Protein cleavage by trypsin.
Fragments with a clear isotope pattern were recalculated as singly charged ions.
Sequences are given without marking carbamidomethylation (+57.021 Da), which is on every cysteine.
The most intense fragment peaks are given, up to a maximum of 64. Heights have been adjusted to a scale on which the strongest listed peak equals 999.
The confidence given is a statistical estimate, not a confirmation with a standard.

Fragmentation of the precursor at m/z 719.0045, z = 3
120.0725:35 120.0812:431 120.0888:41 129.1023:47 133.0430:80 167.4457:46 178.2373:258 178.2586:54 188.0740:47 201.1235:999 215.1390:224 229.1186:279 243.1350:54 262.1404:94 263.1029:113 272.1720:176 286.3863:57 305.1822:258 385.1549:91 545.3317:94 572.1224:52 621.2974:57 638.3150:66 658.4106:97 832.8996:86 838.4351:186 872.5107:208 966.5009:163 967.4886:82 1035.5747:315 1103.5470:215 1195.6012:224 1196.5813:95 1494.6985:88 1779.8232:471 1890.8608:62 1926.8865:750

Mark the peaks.
120.08  imm F
129.10  y1-H2O
201.12  a2
229.12  b2
263.10  internal FD
305.18  y3
638.32  y6
832.90  y15++
838.44  y8
1103.55  y10
1494.70  y13
1779.82  y16
1926.89  y17

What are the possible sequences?
DLFDAVDEFHQSLGFESAK (confidence 0.99)